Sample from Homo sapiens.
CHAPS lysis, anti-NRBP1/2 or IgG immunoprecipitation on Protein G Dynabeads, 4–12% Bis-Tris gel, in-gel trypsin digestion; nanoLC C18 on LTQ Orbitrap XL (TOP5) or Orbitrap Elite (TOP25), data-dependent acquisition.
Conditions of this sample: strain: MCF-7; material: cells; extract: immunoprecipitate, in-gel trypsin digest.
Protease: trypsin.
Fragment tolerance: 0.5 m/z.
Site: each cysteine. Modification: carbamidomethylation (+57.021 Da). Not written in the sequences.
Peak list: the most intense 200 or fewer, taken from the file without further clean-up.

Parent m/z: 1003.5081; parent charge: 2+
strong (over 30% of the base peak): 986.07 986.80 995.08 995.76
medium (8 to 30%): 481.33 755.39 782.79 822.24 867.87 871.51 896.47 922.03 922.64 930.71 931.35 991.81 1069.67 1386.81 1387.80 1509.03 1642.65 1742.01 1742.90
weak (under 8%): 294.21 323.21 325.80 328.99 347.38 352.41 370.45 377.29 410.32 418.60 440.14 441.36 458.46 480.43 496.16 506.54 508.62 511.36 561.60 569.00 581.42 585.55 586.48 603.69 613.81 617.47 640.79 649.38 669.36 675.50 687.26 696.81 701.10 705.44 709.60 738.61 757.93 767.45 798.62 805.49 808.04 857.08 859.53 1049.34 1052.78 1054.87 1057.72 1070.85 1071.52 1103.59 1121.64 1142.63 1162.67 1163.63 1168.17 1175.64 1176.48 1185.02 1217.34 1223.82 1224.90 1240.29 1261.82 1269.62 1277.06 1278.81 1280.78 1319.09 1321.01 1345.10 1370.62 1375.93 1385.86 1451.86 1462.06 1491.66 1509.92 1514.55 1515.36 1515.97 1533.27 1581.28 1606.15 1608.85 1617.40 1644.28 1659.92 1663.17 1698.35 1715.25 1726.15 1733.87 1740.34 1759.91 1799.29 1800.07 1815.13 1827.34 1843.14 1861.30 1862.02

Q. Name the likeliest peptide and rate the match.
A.
1) QSGPGAPNLDRFYQQVTK 99%

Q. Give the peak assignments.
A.
347.38 → y3+
410.32 → b5-NH3+
458.46 → y4-NH3+
481.33 → b6-NH3+
585.55 → y5-H2O+
649.38 → y10++
755.39 → y12++
805.49 → b9-NH3+
822.24 → b9+ or b15-NH3++
867.87 → y15++
930.71 → b17++ or y17-H2O++
1069.67 → y8+
1070.85 → y8+ isotope
1280.78 → y10-NH3+
1385.86 → b13-H2O+
1386.81 → b13-NH3+
1387.80 → b13-NH3+ isotope
1509.03 → y12+
1509.92 → y12+ isotope
1642.65 → b15-NH3+
1742.01 → b16-NH3+
1742.90 → b16-NH3+ isotope

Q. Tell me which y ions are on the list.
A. y3, y8, y10, y12 and y15.

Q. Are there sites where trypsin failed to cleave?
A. 1: after R11.

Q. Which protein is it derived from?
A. Protein transport protein Sec16A (SEC16A, O15027), residues 1029 to 1046.